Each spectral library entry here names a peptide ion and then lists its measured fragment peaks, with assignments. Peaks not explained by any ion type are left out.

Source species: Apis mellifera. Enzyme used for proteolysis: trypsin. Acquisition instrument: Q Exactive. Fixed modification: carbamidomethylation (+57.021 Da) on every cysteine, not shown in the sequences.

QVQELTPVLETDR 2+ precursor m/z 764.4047
175.119 (33) [y1] / 200.140 (21) [a2] / 338.182 (22) [b3-H2O] / 339.168 (25) [b3-NH3] / 468.207 (19) [b4-NH3] /
829.440 (100) [y7] / 930.487 (61) [y8] / 1043.552 (26) [y9] / 1172.612 (34) [y10] / 1300.660 (43) [y11]
Chance of being right: 99%